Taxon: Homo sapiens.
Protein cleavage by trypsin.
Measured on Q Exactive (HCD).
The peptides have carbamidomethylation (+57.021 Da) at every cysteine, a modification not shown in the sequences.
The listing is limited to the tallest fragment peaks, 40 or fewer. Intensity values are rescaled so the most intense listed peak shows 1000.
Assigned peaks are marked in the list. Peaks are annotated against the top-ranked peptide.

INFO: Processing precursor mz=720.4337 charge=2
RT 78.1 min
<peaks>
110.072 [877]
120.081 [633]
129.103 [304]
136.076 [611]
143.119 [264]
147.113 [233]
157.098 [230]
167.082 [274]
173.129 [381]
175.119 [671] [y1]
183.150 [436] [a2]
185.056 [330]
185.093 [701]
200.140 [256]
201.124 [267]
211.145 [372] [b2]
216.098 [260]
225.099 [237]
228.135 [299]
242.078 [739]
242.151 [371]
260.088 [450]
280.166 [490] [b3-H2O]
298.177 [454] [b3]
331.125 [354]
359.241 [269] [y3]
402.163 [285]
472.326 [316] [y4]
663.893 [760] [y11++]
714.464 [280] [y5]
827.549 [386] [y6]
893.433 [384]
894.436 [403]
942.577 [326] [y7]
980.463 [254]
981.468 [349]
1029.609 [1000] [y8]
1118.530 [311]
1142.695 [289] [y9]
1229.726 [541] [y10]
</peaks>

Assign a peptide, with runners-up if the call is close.
IPSISDLK(gg)LAIR
Match confidence: confident, 99%
Looks chimeric with: DSGAALGLGIALHSPCYAQVR (3+, m/z 719.37): b3 260.088, b4 331.125, b5 402.163, y7 893.433, y8 980.463